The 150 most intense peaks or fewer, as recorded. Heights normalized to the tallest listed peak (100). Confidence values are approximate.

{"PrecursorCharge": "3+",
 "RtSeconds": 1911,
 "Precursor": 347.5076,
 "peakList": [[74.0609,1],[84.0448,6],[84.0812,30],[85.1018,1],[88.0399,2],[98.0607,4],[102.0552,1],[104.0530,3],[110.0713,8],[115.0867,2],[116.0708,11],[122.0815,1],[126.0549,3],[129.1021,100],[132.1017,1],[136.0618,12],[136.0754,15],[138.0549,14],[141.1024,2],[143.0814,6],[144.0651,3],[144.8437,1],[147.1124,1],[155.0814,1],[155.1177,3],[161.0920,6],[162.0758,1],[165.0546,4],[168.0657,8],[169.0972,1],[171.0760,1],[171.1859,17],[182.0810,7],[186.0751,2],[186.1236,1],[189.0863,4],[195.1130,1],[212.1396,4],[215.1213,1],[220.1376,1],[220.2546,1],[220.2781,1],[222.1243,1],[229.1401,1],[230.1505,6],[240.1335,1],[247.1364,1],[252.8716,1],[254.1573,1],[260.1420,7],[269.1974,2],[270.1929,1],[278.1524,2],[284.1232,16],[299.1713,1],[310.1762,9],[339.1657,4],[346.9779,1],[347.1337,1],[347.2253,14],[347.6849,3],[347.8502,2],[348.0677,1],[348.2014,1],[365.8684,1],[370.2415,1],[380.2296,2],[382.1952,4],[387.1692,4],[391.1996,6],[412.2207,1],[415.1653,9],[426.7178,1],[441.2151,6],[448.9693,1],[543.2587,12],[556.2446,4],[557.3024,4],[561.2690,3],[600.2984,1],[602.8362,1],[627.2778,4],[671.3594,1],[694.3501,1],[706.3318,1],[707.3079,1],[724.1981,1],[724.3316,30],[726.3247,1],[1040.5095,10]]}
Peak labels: y6 = 724.3316, immonium K-NH3 = 84.0812, int(PAD) = 284.1232, immonium Y = 136.0754, int(PADMK) = 543.2587, parent = 1040.5095, y2 = 310.1762, int(PADM) = 415.1653, y1 = 182.0810, y3 = 441.2151, a2 = 161.0920, y4 = 556.2446, b2 = 189.0863, y5 = 627.2778, immonium M = 104.0530, immonium D = 88.0399, int(KPAD) = 412.2207, y7++ = 426.7178, immonium T = 74.0609, y6-NH3 = 707.3079, b2-H2O = 171.0760, b6 = 600.2984, b3-H2O = 299.1713
Proposed peptides:
1) STKPADMKY (very high, 99%)
Bond coverage: 7 of 8; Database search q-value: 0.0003; Order not shown by the fragments: S1-T2

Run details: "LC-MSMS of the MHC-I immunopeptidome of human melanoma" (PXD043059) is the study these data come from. Sample organism: Homo sapiens. Sample conditions: extract: MHC class I immunoprecipitated peptides. Take into account that no protease digestion was applied to these peptides. Acquired on orbitrap.